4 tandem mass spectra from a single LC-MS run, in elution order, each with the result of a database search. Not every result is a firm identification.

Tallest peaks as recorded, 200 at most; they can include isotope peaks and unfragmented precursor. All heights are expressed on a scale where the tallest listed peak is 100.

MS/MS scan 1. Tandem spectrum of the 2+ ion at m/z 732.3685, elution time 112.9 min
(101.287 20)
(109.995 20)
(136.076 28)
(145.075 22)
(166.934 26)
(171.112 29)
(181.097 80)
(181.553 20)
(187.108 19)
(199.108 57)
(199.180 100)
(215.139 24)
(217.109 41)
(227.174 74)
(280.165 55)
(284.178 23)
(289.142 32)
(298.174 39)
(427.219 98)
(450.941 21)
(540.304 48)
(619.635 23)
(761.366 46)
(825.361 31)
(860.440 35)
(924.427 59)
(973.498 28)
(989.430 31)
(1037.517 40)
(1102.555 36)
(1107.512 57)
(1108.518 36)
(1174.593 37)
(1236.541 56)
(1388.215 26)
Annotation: 825.36: y7+, 924.43: y8+ +V, 1037.52: y9+ +I, 199.11: b2+ +PT, 298.17: b3+ +V, 427.22: b4+ +E, 540.30: b5+ +I, 761.37: y7-CH4SO+, 860.44: y8-CH4SO+, 1102.56: y10-CH4SO+, 181.10: b2-H2O+, 280.17: b3-H2O+, 171.11: a2+
Match: PTVEIVSVTDEM(ox)K (90%)

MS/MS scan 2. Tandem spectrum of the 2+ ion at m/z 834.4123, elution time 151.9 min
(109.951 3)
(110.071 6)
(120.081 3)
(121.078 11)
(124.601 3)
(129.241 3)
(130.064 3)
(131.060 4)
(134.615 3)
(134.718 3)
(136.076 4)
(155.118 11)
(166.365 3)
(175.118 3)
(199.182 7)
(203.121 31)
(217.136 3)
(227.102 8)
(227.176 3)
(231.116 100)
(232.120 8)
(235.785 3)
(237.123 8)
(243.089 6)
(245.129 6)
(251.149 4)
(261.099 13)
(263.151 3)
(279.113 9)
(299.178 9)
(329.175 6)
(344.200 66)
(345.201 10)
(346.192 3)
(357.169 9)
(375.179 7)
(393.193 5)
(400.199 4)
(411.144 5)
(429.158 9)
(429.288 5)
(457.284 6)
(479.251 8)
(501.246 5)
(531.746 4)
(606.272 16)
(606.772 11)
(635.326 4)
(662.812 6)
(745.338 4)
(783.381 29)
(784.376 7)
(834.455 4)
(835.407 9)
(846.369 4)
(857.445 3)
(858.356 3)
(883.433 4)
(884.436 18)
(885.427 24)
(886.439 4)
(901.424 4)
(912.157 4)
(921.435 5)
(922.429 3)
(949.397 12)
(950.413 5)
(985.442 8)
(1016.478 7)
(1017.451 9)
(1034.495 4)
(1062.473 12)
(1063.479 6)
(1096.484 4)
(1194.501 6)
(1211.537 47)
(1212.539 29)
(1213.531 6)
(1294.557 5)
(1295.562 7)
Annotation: 400.20: y3+ +HIM, 501.25: y4+ +T, 783.38: y7+ +PNA, 985.44: y9+ +SD, 1211.54: y11+ +PE, 606.27: y11++, 662.81: y12++ +L, 231.12: b2+ +VM, 344.20: b3+ +L, 457.28: b4+ +L, 245.13: y2-H2O+, 1194.50: y11-NH3+, 203.12: a2+, 429.29: a4+, 199.18: LL-CO internal, 227.10: PE internal, 227.18: LL internal, 251.15: HI internal, 429.16: PESD internal, 110.07: immonium H, 232.12: b2+ M+1, 345.20: b3+ M+1, 606.77: y11++ M+1, 1212.54: y11+ M+1
Match: VMLLPESDPNATHIM (99%)
Source protein: Ferredoxin--NADP reductase, chloroplastic (LOC112286667, A9SX66)

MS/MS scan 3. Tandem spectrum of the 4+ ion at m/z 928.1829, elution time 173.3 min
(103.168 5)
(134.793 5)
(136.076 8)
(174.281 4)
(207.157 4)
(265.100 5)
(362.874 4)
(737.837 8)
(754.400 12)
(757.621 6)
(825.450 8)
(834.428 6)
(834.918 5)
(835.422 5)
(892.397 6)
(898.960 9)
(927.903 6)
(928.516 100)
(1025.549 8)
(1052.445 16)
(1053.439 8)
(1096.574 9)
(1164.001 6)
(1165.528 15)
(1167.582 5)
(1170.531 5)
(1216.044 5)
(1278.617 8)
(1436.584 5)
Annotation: 754.40: y7+, 825.45: y8+ +A, 1025.55: y10+ +SL, 1096.57: y11+ +A, 834.43: y17++, 898.96: y18++ +E, 1216.04: y24++, 1052.45: b8+, 1165.53: b9+ +I, 1278.62: b10+ +L, 136.08: immonium Y, 1053.44: b8+ M+1
Match: IVDHYTYC(cam)ILGDGC(cam)NMEGISNEAASLAGHWGLGK isolated at M+1 (90%)

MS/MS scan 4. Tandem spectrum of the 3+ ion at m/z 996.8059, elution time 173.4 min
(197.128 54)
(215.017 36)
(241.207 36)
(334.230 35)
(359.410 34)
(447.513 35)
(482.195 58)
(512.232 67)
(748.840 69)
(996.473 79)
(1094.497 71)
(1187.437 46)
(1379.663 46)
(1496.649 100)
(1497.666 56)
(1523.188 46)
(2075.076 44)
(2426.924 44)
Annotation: 1496.65: y13+, 748.84: y13++, 482.20: b4+, 512.23: b9++, 1094.50: b10+ +A, 996.47: p+++, 197.13: PV internal
Match: TDHQPIMEAALGNIPVIAFC(cam)DTDSPM(ox)K isolated at M+1 (60%)

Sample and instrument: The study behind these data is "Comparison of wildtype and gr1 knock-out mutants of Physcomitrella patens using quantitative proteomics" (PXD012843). This one is from Physcomitrium patens. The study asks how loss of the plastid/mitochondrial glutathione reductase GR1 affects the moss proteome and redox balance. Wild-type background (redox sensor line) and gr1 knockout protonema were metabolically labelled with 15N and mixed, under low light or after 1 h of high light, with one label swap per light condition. Sample details: material: protonema; treatment: high light; time: 1 h; mixed genotypes: wild type background (plastid roGFP2 sensor line) and gr1 knockout. Enzyme: trypsin. For these measurements the instrument was Q Exactive and fragmentation was done by HCD.